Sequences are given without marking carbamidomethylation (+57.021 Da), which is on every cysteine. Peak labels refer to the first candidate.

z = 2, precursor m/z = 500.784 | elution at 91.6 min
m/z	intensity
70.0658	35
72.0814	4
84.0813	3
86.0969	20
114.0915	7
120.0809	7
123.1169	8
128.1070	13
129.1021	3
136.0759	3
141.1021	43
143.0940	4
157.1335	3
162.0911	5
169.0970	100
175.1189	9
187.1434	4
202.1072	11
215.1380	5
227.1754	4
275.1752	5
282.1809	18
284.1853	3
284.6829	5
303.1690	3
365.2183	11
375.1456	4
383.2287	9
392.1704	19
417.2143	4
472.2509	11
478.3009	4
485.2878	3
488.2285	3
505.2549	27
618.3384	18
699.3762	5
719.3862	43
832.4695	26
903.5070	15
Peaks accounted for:
175.12	y1
392.17	y3
505.25	y4
618.34	y5
719.39	y6
832.47	y7
903.51	y8
169.10	b2
282.18	b3
383.23	b4
375.15	y3-NH3
488.23	y4-NH3
365.22	b4-H2O
478.30	b5-H2O
141.10	a2
187.14	IT-CO internal
215.14	IT internal
227.18	IL internal
70.07	P immonium
86.10	L/I immonium
Suggested sequence: PAITILGCR
How sure: high, 99%
Elemental formula: C43H77N13O12S | Theoretical neutral mass: 999.5535 Da | Protein match: Mannose-1-phosphate guanylyltransferase regulatory subunit alpha (Gmppa, Q922H4) | Location: 382-390 | Measured neutral mass: 999.553 Da | Termini: one end was not made by the enzyme

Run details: The biological source of the sample is Mus musculus. Sample details: strain: C57BL/6; material: jejunum enterocytes. Digestion enzyme: trypsin. The spectra were recorded with HCD fragmentation.